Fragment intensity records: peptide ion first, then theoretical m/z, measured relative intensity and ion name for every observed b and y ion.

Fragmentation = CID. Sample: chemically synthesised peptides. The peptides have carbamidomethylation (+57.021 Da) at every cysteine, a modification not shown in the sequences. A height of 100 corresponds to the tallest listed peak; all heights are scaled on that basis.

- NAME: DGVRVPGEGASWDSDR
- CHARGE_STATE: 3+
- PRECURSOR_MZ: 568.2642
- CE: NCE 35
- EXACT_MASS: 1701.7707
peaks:
peak_mz=173.056; y=1; ann=b2
peak_mz=175.119; y=2; ann=y1
peak_mz=189.093; y=1; ann=y3²⁺
peak_mz=264.150; y=1; ann=b5²⁺
peak_mz=272.124; y=3; ann=b3
peak_mz=290.146; y=2; ann=y2
peak_mz=312.677; y=1; ann=b6²⁺
peak_mz=339.646; y=13; ann=y5²⁺
peak_mz=341.188; y=5; ann=b7²⁺
peak_mz=377.178; y=19; ann=y3
peak_mz=383.162; y=34; ann=y6²⁺
peak_mz=405.709; y=16; ann=b8²⁺
peak_mz=418.680; y=6; ann=y7²⁺
peak_mz=428.225; y=4; ann=b4
peak_mz=434.220; y=21; ann=b9²⁺
peak_mz=447.191; y=15; ann=y8²⁺
peak_mz=469.738; y=100; ann=b10²⁺
peak_mz=492.205; y=70; ann=y4
peak_mz=511.712; y=4; ann=y9²⁺
peak_mz=513.254; y=59; ann=b11²⁺
peak_mz=527.294; y=27; ann=b5
peak_mz=540.223; y=6; ann=y10²⁺
peak_mz=588.749; y=17; ann=y11²⁺
peak_mz=606.294; y=16; ann=b12²⁺
peak_mz=624.346; y=2; ann=b6
peak_mz=638.284; y=4; ann=y12²⁺
peak_mz=663.807; y=16; ann=b13²⁺
peak_mz=678.284; y=63; ann=y5
peak_mz=681.368; y=7; ann=b7
peak_mz=707.323; y=21; ann=b14²⁺
peak_mz=716.334; y=12; ann=y13²⁺
peak_mz=764.837; y=3; ann=b15²⁺
peak_mz=765.316; y=68; ann=y6
peak_mz=794.379; y=5; ann=y15²⁺
peak_mz=810.410; y=23; ann=b8
peak_mz=836.353; y=5; ann=y7
peak_mz=867.432; y=12; ann=b9
peak_mz=893.375; y=5; ann=y8
peak_mz=938.469; y=24; ann=b10
peak_mz=1022.417; y=1; ann=y9
peak_mz=1025.501; y=9; ann=b11
peak_mz=1079.439; y=1; ann=y10
peak_mz=1211.580; y=1; ann=b12
peak_mz=1326.607; y=1; ann=b13

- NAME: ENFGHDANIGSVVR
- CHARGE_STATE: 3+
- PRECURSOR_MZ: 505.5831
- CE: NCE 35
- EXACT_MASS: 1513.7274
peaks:
peak_mz=175.119; y=1; ann=y1
peak_mz=187.132; y=1; ann=y3²⁺
peak_mz=230.648; y=1; ann=y4²⁺
peak_mz=244.093; y=1; ann=b2
peak_mz=259.158; y=2; ann=y5²⁺
peak_mz=274.187; y=8; ann=y2
peak_mz=293.124; y=1; ann=b5²⁺
peak_mz=315.700; y=6; ann=y6²⁺
peak_mz=350.638; y=1; ann=b6²⁺
peak_mz=373.256; y=15; ann=y3
peak_mz=386.156; y=1; ann=b7²⁺
peak_mz=391.161; y=1; ann=b3
peak_mz=408.240; y=1; ann=y8²⁺
peak_mz=443.178; y=8; ann=b8²⁺
peak_mz=460.288; y=22; ann=y4
peak_mz=465.754; y=1; ann=y9²⁺
peak_mz=517.309; y=100; ann=y5
peak_mz=528.231; y=8; ann=b10²⁺
peak_mz=534.283; y=1; ann=y10²⁺
peak_mz=562.794; y=10; ann=y11²⁺
peak_mz=571.747; y=2; ann=b11²⁺
peak_mz=585.242; y=1; ann=b5
peak_mz=621.281; y=1; ann=b12²⁺
peak_mz=630.393; y=8; ann=y6
peak_mz=636.328; y=11; ann=y12²⁺
peak_mz=670.815; y=1; ann=b13²⁺
peak_mz=693.350; y=1; ann=y13²⁺
peak_mz=700.269; y=1; ann=b6
peak_mz=744.436; y=2; ann=y7
peak_mz=771.306; y=1; ann=b7
peak_mz=815.473; y=1; ann=y8
peak_mz=885.349; y=8; ann=b8
peak_mz=930.500; y=1; ann=y9
peak_mz=998.433; y=1; ann=b9
peak_mz=1055.454; y=1; ann=b10
peak_mz=1124.581; y=1; ann=y11

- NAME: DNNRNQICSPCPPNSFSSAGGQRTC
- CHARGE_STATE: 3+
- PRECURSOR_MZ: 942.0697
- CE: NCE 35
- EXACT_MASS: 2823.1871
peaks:
peak_mz=282.632; y=1; ann=y4²⁺
peak_mz=339.653; y=1; ann=y6²⁺
peak_mz=375.172; y=1; ann=y7²⁺
peak_mz=436.197; y=2; ann=y3
peak_mz=462.204; y=1; ann=y9²⁺
peak_mz=500.221; y=2; ann=b4
peak_mz=508.222; y=1; ann=b8²⁺
peak_mz=551.738; y=1; ann=b9²⁺
peak_mz=564.256; y=2; ann=y4
peak_mz=579.254; y=1; ann=y11²⁺
peak_mz=600.265; y=1; ann=b10²⁺
peak_mz=614.264; y=1; ann=b5
peak_mz=621.277; y=3; ann=y5
peak_mz=636.275; y=2; ann=y12²⁺
peak_mz=678.299; y=12; ann=y6
peak_mz=680.280; y=8; ann=b11²⁺
peak_mz=684.802; y=5; ann=y13²⁺
peak_mz=728.806; y=3; ann=b12²⁺
peak_mz=733.328; y=100; ann=y14²⁺
peak_mz=742.323; y=7; ann=b6
peak_mz=749.336; y=6; ann=y7
peak_mz=777.333; y=4; ann=b13²⁺
peak_mz=813.343; y=5; ann=y15²⁺
peak_mz=834.354; y=17; ann=b14²⁺
peak_mz=836.368; y=7; ann=y8
peak_mz=855.407; y=22; ann=b7
peak_mz=861.870; y=71; ann=y16²⁺
peak_mz=877.870; y=13; ann=b15²⁺
peak_mz=905.386; y=60; ann=y17²⁺
peak_mz=923.400; y=42; ann=y9
peak_mz=951.404; y=2; ann=b16²⁺
peak_mz=985.401; y=24; ann=y18²⁺
peak_mz=994.921; y=6; ann=b17²⁺
peak_mz=1015.437; y=23; ann=b8
peak_mz=1038.437; y=3; ann=b18²⁺
peak_mz=1041.943; y=11; ann=y19²⁺
peak_mz=1070.468; y=8; ann=y10
peak_mz=1073.955; y=5; ann=b19²⁺
peak_mz=1102.466; y=28; ann=b20²⁺
peak_mz=1102.469; y=28; ann=b9
peak_mz=1105.972; y=2; ann=y20²⁺
peak_mz=1130.977; y=2; ann=b21²⁺
peak_mz=1157.500; y=8; ann=y11
peak_mz=1162.994; y=5; ann=y21²⁺
peak_mz=1195.006; y=4; ann=b22²⁺
peak_mz=1199.522; y=2; ann=b10
peak_mz=1241.044; y=3; ann=y22²⁺
peak_mz=1271.543; y=1; ann=y12
peak_mz=1273.056; y=12; ann=b23²⁺
peak_mz=1323.580; y=8; ann=b24²⁺
peak_mz=1359.553; y=38; ann=b11
peak_mz=1368.596; y=5; ann=y13
peak_mz=1456.606; y=1; ann=b12
peak_mz=1465.649; y=12; ann=y14
peak_mz=1625.679; y=1; ann=y15
peak_mz=1722.732; y=1; ann=y16
peak_mz=1809.764; y=1; ann=y17

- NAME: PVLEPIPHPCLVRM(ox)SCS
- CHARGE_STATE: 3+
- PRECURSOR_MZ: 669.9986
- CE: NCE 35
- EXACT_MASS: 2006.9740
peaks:
peak_mz=197.128; y=5; ann=b2
peak_mz=266.081; y=1; ann=y2
peak_mz=310.213; y=8; ann=b3
peak_mz=328.628; y=1; ann=y5²⁺
peak_mz=353.113; y=1; ann=y3
peak_mz=378.162; y=1; ann=y6²⁺
peak_mz=439.255; y=14; ann=b4
peak_mz=442.255; y=1; ann=b8²⁺
peak_mz=490.782; y=1; ann=b9²⁺
peak_mz=500.148; y=1; ann=y4
peak_mz=514.720; y=1; ann=y8²⁺
peak_mz=536.308; y=1; ann=b5
peak_mz=563.246; y=21; ann=y9²⁺
peak_mz=570.797; y=1; ann=b10²⁺
peak_mz=627.339; y=1; ann=b11²⁺
peak_mz=631.776; y=1; ann=y10²⁺
peak_mz=649.392; y=14; ann=b6
peak_mz=656.249; y=3; ann=y5
peak_mz=676.873; y=1; ann=b12²⁺
peak_mz=680.302; y=13; ann=y11²⁺
peak_mz=736.844; y=1; ann=y12²⁺
peak_mz=746.445; y=1; ann=b7
peak_mz=755.317; y=2; ann=y6
peak_mz=785.370; y=100; ann=y13²⁺
peak_mz=849.892; y=14; ann=y14²⁺
peak_mz=868.402; y=1; ann=y7
peak_mz=871.958; y=1; ann=b15²⁺
peak_mz=883.504; y=12; ann=b8
peak_mz=951.973; y=1; ann=b16²⁺
peak_mz=1028.432; y=1; ann=y8
peak_mz=1125.485; y=5; ann=y9
peak_mz=1140.587; y=1; ann=b10
peak_mz=1262.544; y=1; ann=y10
peak_mz=1359.597; y=2; ann=y11
peak_mz=1569.733; y=1; ann=y13

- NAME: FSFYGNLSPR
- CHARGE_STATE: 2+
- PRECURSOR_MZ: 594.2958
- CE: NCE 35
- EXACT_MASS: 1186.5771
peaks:
peak_mz=175.119; y=3; ann=y1
peak_mz=235.108; y=12; ann=b2
peak_mz=272.172; y=30; ann=y2
peak_mz=322.180; y=1; ann=y6²⁺
peak_mz=359.204; y=77; ann=y3
peak_mz=382.176; y=9; ann=b3
peak_mz=403.711; y=1; ann=y7²⁺
peak_mz=472.288; y=17; ann=y4
peak_mz=477.246; y=64; ann=y8²⁺
peak_mz=520.762; y=6; ann=y9²⁺
peak_mz=545.239; y=17; ann=b4
peak_mz=586.331; y=21; ann=y5
peak_mz=602.261; y=1; ann=b5
peak_mz=643.352; y=100; ann=y6
peak_mz=716.304; y=4; ann=b6
peak_mz=806.416; y=76; ann=y7
peak_mz=829.388; y=15; ann=b7
peak_mz=916.420; y=10; ann=b8
peak_mz=953.484; y=48; ann=y8
peak_mz=1013.473; y=1; ann=b9
peak_mz=1040.516; y=8; ann=y9

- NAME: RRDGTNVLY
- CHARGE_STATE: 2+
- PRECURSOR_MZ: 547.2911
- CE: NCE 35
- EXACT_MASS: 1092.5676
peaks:
peak_mz=182.081; y=5; ann=y1
peak_mz=243.133; y=1; ann=b4²⁺
peak_mz=295.165; y=7; ann=y2
peak_mz=313.210; y=9; ann=b2
peak_mz=350.678; y=24; ann=b6²⁺
peak_mz=394.234; y=2; ann=y3
peak_mz=400.212; y=33; ann=b7²⁺
peak_mz=428.236; y=15; ann=b3
peak_mz=456.754; y=100; ann=b8²⁺
peak_mz=469.241; y=2; ann=y8²⁺
peak_mz=485.258; y=14; ann=b4
peak_mz=508.277; y=2; ann=y4
peak_mz=586.306; y=1; ann=b5
peak_mz=609.324; y=1; ann=y5
peak_mz=666.346; y=4; ann=y6
peak_mz=700.349; y=2; ann=b6
peak_mz=781.373; y=2; ann=y7
peak_mz=799.417; y=3; ann=b7
peak_mz=912.501; y=2; ann=b8
peak_mz=937.474; y=1; ann=y8

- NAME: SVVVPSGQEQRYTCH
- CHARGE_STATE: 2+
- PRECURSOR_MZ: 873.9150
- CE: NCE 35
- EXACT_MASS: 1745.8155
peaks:
peak_mz=286.176; y=11; ann=b3
peak_mz=316.107; y=2; ann=y2
peak_mz=385.245; y=4; ann=b4
peak_mz=417.155; y=2; ann=y3
peak_mz=482.297; y=1; ann=b5
peak_mz=497.214; y=1; ann=y7²⁺
peak_mz=561.243; y=1; ann=y8²⁺
peak_mz=569.329; y=1; ann=b6
peak_mz=580.218; y=2; ann=y4
peak_mz=584.309; y=1; ann=b11²⁺
peak_mz=589.754; y=3; ann=y9²⁺
peak_mz=626.351; y=1; ann=b7
peak_mz=633.270; y=3; ann=y10²⁺
peak_mz=665.841; y=1; ann=b12²⁺
peak_mz=681.796; y=100; ann=y11²⁺
peak_mz=716.365; y=1; ann=b13²⁺
peak_mz=731.331; y=42; ann=y12²⁺
peak_mz=736.320; y=4; ann=y5
peak_mz=754.409; y=1; ann=b8
peak_mz=780.865; y=19; ann=y13²⁺
peak_mz=796.380; y=1; ann=b14²⁺
peak_mz=830.399; y=1; ann=y14²⁺
peak_mz=864.378; y=4; ann=y6
peak_mz=883.452; y=1; ann=b9
peak_mz=993.421; y=4; ann=y7
peak_mz=1011.511; y=1; ann=b10
peak_mz=1121.479; y=2; ann=y8
peak_mz=1167.612; y=3; ann=b11
peak_mz=1178.501; y=5; ann=y9
peak_mz=1265.533; y=5; ann=y10
peak_mz=1330.675; y=4; ann=b12
peak_mz=1362.586; y=80; ann=y11
peak_mz=1431.723; y=7; ann=b13
peak_mz=1461.654; y=4; ann=y12
peak_mz=1560.722; y=1; ann=y13
peak_mz=1591.753; y=7; ann=b14

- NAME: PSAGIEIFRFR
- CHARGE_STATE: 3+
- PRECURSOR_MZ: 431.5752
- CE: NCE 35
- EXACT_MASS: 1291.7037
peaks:
peak_mz=175.119; y=1; ann=y1
peak_mz=185.092; y=7; ann=b2
peak_mz=256.129; y=1; ann=b3
peak_mz=313.151; y=1; ann=b4
peak_mz=313.182; y=1; ann=y4²⁺
peak_mz=322.187; y=1; ann=y2
peak_mz=369.724; y=17; ann=y5²⁺
peak_mz=434.245; y=1; ann=y6²⁺
peak_mz=478.288; y=1; ann=y3
peak_mz=486.269; y=1; ann=b9²⁺
peak_mz=490.787; y=2; ann=y7²⁺
peak_mz=519.298; y=19; ann=y8²⁺
peak_mz=554.817; y=73; ann=y9²⁺
peak_mz=555.277; y=71; ann=b6
peak_mz=559.803; y=2; ann=b10²⁺
peak_mz=598.333; y=100; ann=y10²⁺
peak_mz=625.357; y=1; ann=y4
peak_mz=668.361; y=1; ann=b7
peak_mz=738.441; y=1; ann=y5
peak_mz=815.430; y=1; ann=b8
peak_mz=867.484; y=1; ann=y6